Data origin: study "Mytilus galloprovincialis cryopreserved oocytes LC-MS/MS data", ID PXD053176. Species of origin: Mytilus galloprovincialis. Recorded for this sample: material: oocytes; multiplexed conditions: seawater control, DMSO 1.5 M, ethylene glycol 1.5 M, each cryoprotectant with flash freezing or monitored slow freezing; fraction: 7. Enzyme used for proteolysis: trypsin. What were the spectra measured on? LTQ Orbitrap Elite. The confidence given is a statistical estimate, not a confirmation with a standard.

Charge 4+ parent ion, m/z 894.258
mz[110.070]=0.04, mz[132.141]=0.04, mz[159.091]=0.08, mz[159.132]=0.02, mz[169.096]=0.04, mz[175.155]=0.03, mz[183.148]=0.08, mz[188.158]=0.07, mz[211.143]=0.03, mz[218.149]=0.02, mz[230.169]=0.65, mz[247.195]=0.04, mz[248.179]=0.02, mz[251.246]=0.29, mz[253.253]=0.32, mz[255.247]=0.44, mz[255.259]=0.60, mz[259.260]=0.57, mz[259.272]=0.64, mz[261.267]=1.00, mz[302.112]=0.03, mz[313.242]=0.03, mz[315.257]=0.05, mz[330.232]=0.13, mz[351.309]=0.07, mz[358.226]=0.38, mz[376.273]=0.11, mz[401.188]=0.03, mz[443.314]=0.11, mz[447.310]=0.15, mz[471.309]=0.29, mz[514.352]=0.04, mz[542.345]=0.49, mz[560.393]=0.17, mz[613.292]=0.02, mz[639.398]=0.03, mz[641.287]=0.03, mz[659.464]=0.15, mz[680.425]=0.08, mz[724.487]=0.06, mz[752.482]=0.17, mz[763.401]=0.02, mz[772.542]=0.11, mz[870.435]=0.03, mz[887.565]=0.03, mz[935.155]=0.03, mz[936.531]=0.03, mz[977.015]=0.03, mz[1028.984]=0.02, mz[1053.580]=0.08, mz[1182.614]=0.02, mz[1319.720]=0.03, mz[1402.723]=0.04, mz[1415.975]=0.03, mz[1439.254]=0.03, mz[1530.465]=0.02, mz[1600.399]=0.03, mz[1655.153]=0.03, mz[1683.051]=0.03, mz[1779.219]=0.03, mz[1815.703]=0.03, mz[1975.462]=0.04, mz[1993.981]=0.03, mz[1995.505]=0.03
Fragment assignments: 159.091 is Imm-W, 230.169 is intact tag, 330.232 is y4²⁺, 358.226 is b1, 376.273 is y1, 443.314 is a2, 447.310 is y2, 471.309 is b2, 514.352 is a3, 542.345 is b3, 560.393 is y3, 639.398 is b4, 641.287 is internal PIWDE, 659.464 is y4, 680.425 is y8²⁺, 724.487 is a5, 752.482 is b5, 772.542 is y5, 887.565 is y6, 1053.580 is b7
Interpretation: [TMT6plex]-QLAPIWDELGEK[TMT6plex]FNDK[TMT6plex]DDIVIAK[TMT6plex]
ID confidence: 0.99
Chemical formula: C153[13C]16H269N33[15N]4O46
Monoisotopic mass: 3573.0266 Da
Share of listed intensity explained: 40%
Backbone bonds with an ion: 13 of 22
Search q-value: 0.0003
Residues the ladder does not order: W6-D7, E8-D15, K16-D17